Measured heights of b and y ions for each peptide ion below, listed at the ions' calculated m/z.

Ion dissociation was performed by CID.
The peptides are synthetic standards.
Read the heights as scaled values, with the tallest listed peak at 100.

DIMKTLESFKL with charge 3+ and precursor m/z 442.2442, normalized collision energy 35
132.102 3 y1
204.136 1 y3++
229.118 19 b2
247.652 2 y4++
260.197 1 y2
295.154 1 b5++
312.174 1 y5++
351.696 1 b6++
360.159 1 b3
368.716 1 y6++
407.265 4 y3
416.218 3 b7++
419.239 2 y7++
459.734 1 b8++
483.287 8 y8++
488.254 1 b4
494.297 9 y4
533.268 1 b9++
548.807 100 y9++
589.301 1 b5
597.315 3 b10++
605.349 1 y10++
623.340 4 y5
702.385 1 b6
736.424 1 y6
831.428 1 b7
837.472 1 y7
965.567 1 y8
1065.529 1 b9

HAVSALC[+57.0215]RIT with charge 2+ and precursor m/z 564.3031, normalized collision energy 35
209.103 54 b2
233.150 1 y2
290.166 39 b6++
308.172 19 b3
367.205 2 y6++
370.181 1 b7++
389.251 5 y3
395.204 4 b4
410.721 1 y7++
448.232 49 b8++
466.241 7 b5
495.774 11 y9++
504.774 98 b9++
549.281 15 y4
579.325 7 b6
662.365 18 y5
733.403 15 y6
739.356 3 b7
820.435 79 y7
895.457 4 b8
919.503 100 y8
990.540 26 y9
1008.541 3 b9

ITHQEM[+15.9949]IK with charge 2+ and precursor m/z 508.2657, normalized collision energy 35
147.113 1 y1
215.139 3 b2
260.197 1 y2
268.641 1 y4++
305.153 1 b5++
352.198 5 b3
378.671 1 b6++
401.200 100 y6++
407.232 3 y3
451.724 31 y7++
480.257 4 b4
536.275 6 y4
609.299 2 b5
664.333 17 y5
756.334 2 b6
801.392 16 y6
869.419 5 b7
902.440 2 y7

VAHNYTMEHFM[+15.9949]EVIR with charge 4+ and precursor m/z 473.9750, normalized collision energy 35
171.113 2 b2
175.119 3 y1
194.139 1 y3++
211.611 1 b4++
288.203 10 y2
293.143 7 b5++
308.172 2 b3
316.497 1 y7+++
332.178 1 y5++
343.666 9 b6++
359.511 2 y8+++
387.271 6 y3
403.191 7 y9+++
405.713 5 y6++
409.187 2 b7++
422.215 3 b4
436.874 8 y10+++
459.862 6 b11+++
474.242 1 y7++
491.228 1 y11+++
516.314 6 y4
538.763 22 y8++
542.237 3 b9++
573.594 1 b14+++
574.929 9 y13+++
585.278 5 b5
604.284 100 y9++
615.772 3 b10++
654.807 32 y10++
663.349 2 y5
686.326 4 b6
689.289 4 b11++
736.339 2 y11++
753.811 12 b12++
793.361 4 y12++
803.345 1 b13++
810.418 2 y6
817.366 1 b7
946.409 1 b8
947.477 1 y7
1076.519 1 y8

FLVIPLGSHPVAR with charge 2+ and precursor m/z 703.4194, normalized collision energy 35
246.156 1 y2
261.160 16 b2
333.688 1 y6++
345.224 1 y3
360.228 30 b3
362.198 1 y7++
418.741 1 y8++
442.277 8 y4
467.267 27 y9++
473.312 10 b4
523.809 20 y10++
531.311 1 b10++
570.365 3 b5
573.343 11 y11++
579.336 3 y5
616.364 6 b12++
629.885 1 y12++
666.368 4 y6
683.449 2 b6
723.390 8 y7
740.471 1 b7
827.503 1 b8
836.474 3 y8
933.526 100 y9
964.561 5 b9
1046.611 5 y10
1061.614 1 b10
1145.679 2 y11
1160.683 1 b11
1231.720 1 b12
1258.763 1 y12